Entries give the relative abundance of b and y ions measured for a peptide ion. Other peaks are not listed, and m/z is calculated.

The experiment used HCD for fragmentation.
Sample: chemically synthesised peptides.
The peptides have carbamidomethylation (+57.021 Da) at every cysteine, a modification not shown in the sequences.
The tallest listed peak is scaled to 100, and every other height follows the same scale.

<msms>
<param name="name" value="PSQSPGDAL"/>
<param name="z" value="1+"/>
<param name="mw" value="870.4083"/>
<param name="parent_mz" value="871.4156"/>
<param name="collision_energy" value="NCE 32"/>
<ms2>
<ion productMz="185.092" RelativeIntensity="5" annotation="b2"/>
<ion productMz="203.139" RelativeIntensity="1" annotation="y2"/>
<ion productMz="313.151" RelativeIntensity="18" annotation="b3"/>
<ion productMz="318.166" RelativeIntensity="1" annotation="y3"/>
<ion productMz="375.187" RelativeIntensity="1" annotation="y4"/>
<ion productMz="400.183" RelativeIntensity="26" annotation="b4"/>
<ion productMz="472.240" RelativeIntensity="100" annotation="y5"/>
<ion productMz="497.235" RelativeIntensity="3" annotation="b5"/>
<ion productMz="554.257" RelativeIntensity="2" annotation="b6"/>
<ion productMz="559.272" RelativeIntensity="25" annotation="y6"/>
<ion productMz="669.284" RelativeIntensity="14" annotation="b7"/>
<ion productMz="687.331" RelativeIntensity="1" annotation="y7"/>
<ion productMz="740.321" RelativeIntensity="8" annotation="b8"/>
<ion productMz="774.363" RelativeIntensity="1" annotation="y8"/>
</ms2>
</msms>

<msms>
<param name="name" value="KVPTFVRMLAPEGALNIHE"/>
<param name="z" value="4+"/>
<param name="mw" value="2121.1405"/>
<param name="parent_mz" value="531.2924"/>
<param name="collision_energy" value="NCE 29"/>
<ms2>
<ion productMz="148.060" RelativeIntensity="8" annotation="y1"/>
<ion productMz="228.171" RelativeIntensity="9" annotation="b2"/>
<ion productMz="285.119" RelativeIntensity="22" annotation="y2"/>
<ion productMz="313.169" RelativeIntensity="10" annotation="y5²⁺"/>
<ion productMz="348.687" RelativeIntensity="2" annotation="y6²⁺"/>
<ion productMz="377.198" RelativeIntensity="3" annotation="y7²⁺"/>
<ion productMz="381.895" RelativeIntensity="1" annotation="b10³⁺"/>
<ion productMz="398.203" RelativeIntensity="7" annotation="y3"/>
<ion productMz="414.246" RelativeIntensity="2" annotation="b11³⁺"/>
<ion productMz="414.758" RelativeIntensity="2" annotation="b7²⁺"/>
<ion productMz="457.260" RelativeIntensity="2" annotation="b12³⁺"/>
<ion productMz="476.267" RelativeIntensity="1" annotation="b13³⁺"/>
<ion productMz="480.278" RelativeIntensity="3" annotation="b8²⁺"/>
<ion productMz="490.246" RelativeIntensity="16" annotation="y9²⁺"/>
<ion productMz="512.246" RelativeIntensity="30" annotation="y4"/>
<ion productMz="536.820" RelativeIntensity="12" annotation="b9²⁺"/>
<ion productMz="572.339" RelativeIntensity="100" annotation="b10²⁺"/>
<ion productMz="573.340" RelativeIntensity="20" annotation="b5"/>
<ion productMz="620.865" RelativeIntensity="3" annotation="b11²⁺"/>
<ion productMz="625.330" RelativeIntensity="31" annotation="y5"/>
<ion productMz="632.333" RelativeIntensity="1" annotation="y17³⁺"/>
<ion productMz="665.356" RelativeIntensity="1" annotation="y18³⁺"/>
<ion productMz="685.387" RelativeIntensity="10" annotation="b12²⁺"/>
<ion productMz="696.367" RelativeIntensity="6" annotation="y6"/>
<ion productMz="713.897" RelativeIntensity="24" annotation="b13²⁺"/>
<ion productMz="749.416" RelativeIntensity="19" annotation="b14²⁺"/>
<ion productMz="753.389" RelativeIntensity="26" annotation="y7"/>
<ion productMz="882.432" RelativeIntensity="5" annotation="y8"/>
<ion productMz="979.484" RelativeIntensity="1" annotation="y9"/>
</ms2>
</msms>

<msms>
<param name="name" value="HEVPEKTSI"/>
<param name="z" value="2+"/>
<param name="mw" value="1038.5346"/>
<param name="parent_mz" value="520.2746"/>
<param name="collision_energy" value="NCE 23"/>
<ms2>
<ion productMz="110.071" RelativeIntensity="27" annotation="imm(H)"/>
<ion productMz="132.102" RelativeIntensity="2" annotation="y1"/>
<ion productMz="219.134" RelativeIntensity="22" annotation="y2"/>
<ion productMz="267.109" RelativeIntensity="98" annotation="b2"/>
<ion productMz="320.182" RelativeIntensity="17" annotation="y3"/>
<ion productMz="360.687" RelativeIntensity="5" annotation="b6²⁺"/>
<ion productMz="366.177" RelativeIntensity="81" annotation="b3"/>
<ion productMz="411.211" RelativeIntensity="39" annotation="b7²⁺"/>
<ion productMz="448.277" RelativeIntensity="7" annotation="y4"/>
<ion productMz="454.727" RelativeIntensity="55" annotation="b8²⁺"/>
<ion productMz="592.273" RelativeIntensity="16" annotation="b5"/>
<ion productMz="674.372" RelativeIntensity="100" annotation="y6"/>
<ion productMz="720.367" RelativeIntensity="38" annotation="b6"/>
<ion productMz="773.440" RelativeIntensity="94" annotation="y7"/>
<ion productMz="821.415" RelativeIntensity="8" annotation="b7"/>
<ion productMz="902.483" RelativeIntensity="33" annotation="y8"/>
<ion productMz="908.447" RelativeIntensity="2" annotation="b8"/>
</ms2>
</msms>

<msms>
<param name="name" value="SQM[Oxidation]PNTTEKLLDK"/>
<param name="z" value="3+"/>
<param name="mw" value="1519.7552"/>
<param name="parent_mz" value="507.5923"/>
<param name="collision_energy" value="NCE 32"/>
<ms2>
<ion productMz="147.113" RelativeIntensity="43" annotation="y1"/>
<ion productMz="216.098" RelativeIntensity="54" annotation="b2"/>
<ion productMz="262.140" RelativeIntensity="19" annotation="y2"/>
<ion productMz="363.133" RelativeIntensity="8" annotation="b3"/>
<ion productMz="375.224" RelativeIntensity="12" annotation="y3"/>
<ion productMz="488.308" RelativeIntensity="13" annotation="y4"/>
<ion productMz="531.295" RelativeIntensity="13" annotation="y9²⁺"/>
<ion productMz="573.777" RelativeIntensity="100" annotation="b10²⁺"/>
<ion productMz="579.822" RelativeIntensity="96" annotation="y10²⁺"/>
<ion productMz="616.403" RelativeIntensity="11" annotation="y5"/>
<ion productMz="653.340" RelativeIntensity="67" annotation="y11²⁺"/>
<ion productMz="745.445" RelativeIntensity="11" annotation="y6"/>
<ion productMz="846.493" RelativeIntensity="12" annotation="y7"/>
<ion productMz="947.541" RelativeIntensity="17" annotation="y8"/>
<ion productMz="1061.584" RelativeIntensity="9" annotation="y9"/>
</ms2>
</msms>

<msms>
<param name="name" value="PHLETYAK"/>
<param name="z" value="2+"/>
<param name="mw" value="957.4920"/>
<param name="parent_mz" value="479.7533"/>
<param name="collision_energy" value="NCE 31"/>
<ms2>
<ion productMz="147.113" RelativeIntensity="27" annotation="y1"/>
<ion productMz="218.150" RelativeIntensity="15" annotation="y2"/>
<ion productMz="235.119" RelativeIntensity="61" annotation="b2"/>
<ion productMz="348.203" RelativeIntensity="3" annotation="b3"/>
<ion productMz="381.213" RelativeIntensity="3" annotation="y3"/>
<ion productMz="431.227" RelativeIntensity="100" annotation="y7²⁺"/>
<ion productMz="477.246" RelativeIntensity="5" annotation="b4"/>
<ion productMz="482.261" RelativeIntensity="8" annotation="y4"/>
<ion productMz="578.293" RelativeIntensity="7" annotation="b5"/>
<ion productMz="611.304" RelativeIntensity="15" annotation="y5"/>
<ion productMz="724.388" RelativeIntensity="57" annotation="y6"/>
<ion productMz="741.357" RelativeIntensity="11" annotation="b6"/>
<ion productMz="812.394" RelativeIntensity="6" annotation="b7"/>
<ion productMz="861.446" RelativeIntensity="18" annotation="y7"/>
</ms2>
</msms>

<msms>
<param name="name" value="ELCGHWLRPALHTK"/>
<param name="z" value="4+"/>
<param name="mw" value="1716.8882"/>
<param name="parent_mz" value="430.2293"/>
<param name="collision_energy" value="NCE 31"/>
<ms2>
<ion productMz="147.113" RelativeIntensity="78" annotation="y1"/>
<ion productMz="243.134" RelativeIntensity="21" annotation="b2"/>
<ion productMz="248.160" RelativeIntensity="48" annotation="y2"/>
<ion productMz="385.219" RelativeIntensity="19" annotation="y3"/>
<ion productMz="411.751" RelativeIntensity="8" annotation="y7²⁺"/>
<ion productMz="420.244" RelativeIntensity="38" annotation="y10³⁺"/>
<ion productMz="439.251" RelativeIntensity="75" annotation="y11³⁺"/>
<ion productMz="468.293" RelativeIntensity="28" annotation="y8²⁺"/>
<ion productMz="492.594" RelativeIntensity="90" annotation="y12³⁺"/>
<ion productMz="561.333" RelativeIntensity="100" annotation="y9²⁺"/>
<ion productMz="629.862" RelativeIntensity="16" annotation="y10²⁺"/>
<ion productMz="658.373" RelativeIntensity="28" annotation="y11²⁺"/>
<ion productMz="666.393" RelativeIntensity="18" annotation="y6"/>
<ion productMz="738.388" RelativeIntensity="8" annotation="y12²⁺"/>
</ms2>
</msms>